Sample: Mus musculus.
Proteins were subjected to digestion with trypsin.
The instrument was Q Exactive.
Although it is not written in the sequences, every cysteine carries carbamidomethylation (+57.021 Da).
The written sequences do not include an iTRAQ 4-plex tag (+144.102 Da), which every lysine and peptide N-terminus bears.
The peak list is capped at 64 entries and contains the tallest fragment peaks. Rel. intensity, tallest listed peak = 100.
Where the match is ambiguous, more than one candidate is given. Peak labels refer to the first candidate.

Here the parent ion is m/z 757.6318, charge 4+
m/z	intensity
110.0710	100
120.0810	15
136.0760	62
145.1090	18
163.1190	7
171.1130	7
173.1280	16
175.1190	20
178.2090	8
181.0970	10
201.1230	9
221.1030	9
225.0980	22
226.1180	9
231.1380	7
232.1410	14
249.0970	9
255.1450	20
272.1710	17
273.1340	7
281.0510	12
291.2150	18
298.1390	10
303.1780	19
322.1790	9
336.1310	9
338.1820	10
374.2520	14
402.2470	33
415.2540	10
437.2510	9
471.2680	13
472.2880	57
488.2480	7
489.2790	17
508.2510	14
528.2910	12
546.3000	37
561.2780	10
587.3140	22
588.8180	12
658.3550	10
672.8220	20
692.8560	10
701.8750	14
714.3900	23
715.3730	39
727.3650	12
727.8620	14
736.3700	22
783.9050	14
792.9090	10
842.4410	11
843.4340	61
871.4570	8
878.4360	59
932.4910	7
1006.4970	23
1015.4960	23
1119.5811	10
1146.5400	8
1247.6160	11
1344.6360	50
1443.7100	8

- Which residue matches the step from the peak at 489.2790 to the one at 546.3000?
  The residue matching the gap of 57.0210 is glycine (G), residue mass 57.0215.

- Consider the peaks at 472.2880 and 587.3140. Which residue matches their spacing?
  The gap is 115.0260, which matches aspartate (D), residue mass 115.0269.

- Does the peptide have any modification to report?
  No, none to report.

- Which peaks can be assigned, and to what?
  y(1) at 175.1190; y(2) at 272.1710; y(4) at 472.2880; y(5) at 587.3140; y(6) at 715.3730; y(7) at 878.4360; y(8) at 1015.4960; y(8)^2 at 508.2510; y(9) at 1146.5400; y(11) at 1344.6360; y(11)^2 at 672.8220; y(12) at 1443.7100; b(1) at 232.1410; b(2) at 303.1780; b(3) at 402.2470; b(4) at 489.2790; b(5) at 546.3000; b(7) at 714.3900; b(8) at 843.4340; b(9) at 1006.4970; b(10) at 1119.5811; b(12)^2 at 692.8560; b(13)^2 at 736.3700; b(14)^2 at 792.9090; b(15)^2 at 842.4410; y(2)-NH3 at 255.1450; b(4)-H2O at 471.2680; b(5)-H2O at 528.2910; b(13)-H2O^2 at 727.3650; b(13)-NH3^2 at 727.8620; b(14)-H2O^2 at 783.9050; b(17)-H2O^2 at 932.4910; a(3) at 374.2520; internal-AV at 171.1130; internal-SI-CO at 173.1280; internal-SI at 201.1230; internal-HS at 225.0980; internal-GPA at 226.1180; internal-PAE at 298.1390; internal-HSI at 338.1820; internal-HSIV at 437.2510; immonium H at 110.0710; immonium Y at 136.0760; whole tag at 145.1090

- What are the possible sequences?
  SAVSGPAEYLQHSIVPTMHYQDSLPR
Assignment confidence: 99%

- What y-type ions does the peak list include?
  y1, y2, y4, y5, y6, y7, y8, y9, y11 and y12.

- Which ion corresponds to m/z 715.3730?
  Peak m/z 715.3730 -> y(6): the last 6 residues (QDSLPR), charge 1+.

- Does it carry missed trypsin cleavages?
  None present.

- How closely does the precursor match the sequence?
  The expected m/z is 757.6333, making the error -2.0 ppm.